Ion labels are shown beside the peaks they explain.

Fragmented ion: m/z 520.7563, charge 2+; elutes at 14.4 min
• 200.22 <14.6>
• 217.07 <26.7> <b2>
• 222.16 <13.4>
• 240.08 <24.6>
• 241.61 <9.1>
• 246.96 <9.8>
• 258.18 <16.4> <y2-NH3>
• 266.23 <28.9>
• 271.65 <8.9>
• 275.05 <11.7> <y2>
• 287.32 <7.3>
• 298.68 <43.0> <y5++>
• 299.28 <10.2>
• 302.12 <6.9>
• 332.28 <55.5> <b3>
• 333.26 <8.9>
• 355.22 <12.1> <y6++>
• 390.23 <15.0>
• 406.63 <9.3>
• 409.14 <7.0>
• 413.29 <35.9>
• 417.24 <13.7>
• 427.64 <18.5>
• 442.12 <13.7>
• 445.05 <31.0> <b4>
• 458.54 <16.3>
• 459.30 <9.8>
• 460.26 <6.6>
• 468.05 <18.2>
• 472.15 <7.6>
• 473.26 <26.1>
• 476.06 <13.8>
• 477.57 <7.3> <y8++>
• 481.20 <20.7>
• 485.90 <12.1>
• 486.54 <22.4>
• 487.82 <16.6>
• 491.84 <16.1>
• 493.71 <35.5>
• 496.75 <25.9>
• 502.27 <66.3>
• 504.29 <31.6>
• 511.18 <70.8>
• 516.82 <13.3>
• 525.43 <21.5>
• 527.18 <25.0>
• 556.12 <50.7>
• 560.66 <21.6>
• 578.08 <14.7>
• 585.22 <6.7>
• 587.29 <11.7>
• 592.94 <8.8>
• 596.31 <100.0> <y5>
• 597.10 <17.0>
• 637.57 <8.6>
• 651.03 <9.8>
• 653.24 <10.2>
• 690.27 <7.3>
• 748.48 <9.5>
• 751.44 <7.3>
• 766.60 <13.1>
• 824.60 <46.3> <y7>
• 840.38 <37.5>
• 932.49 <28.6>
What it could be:
  SEDLPSHQK: 0.98
Modified residues: none
Molecular formula: C43H69N13O17
Calculated monoisotopic mass: 1039.4934 Da
Cleavages seen: 5 of 8
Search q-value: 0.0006
From protein: Serine/threonine-protein kinase LMTK2 (LMTK2, Q8IWU2)
Protein positions: 642-650

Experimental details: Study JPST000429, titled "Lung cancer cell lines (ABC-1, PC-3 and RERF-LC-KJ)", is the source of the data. The sample under study is from Homo sapiens. Conditions of this sample: strain: ABC-1; material: cells; health: lung adenocarcinoma. Peptides were generated by digestion with trypsin. Tandem mass spectra were obtained on LTQ Orbitrap by means of CID fragmentation. Fragments were measured at unit resolution, so match them within 0.5 m/z.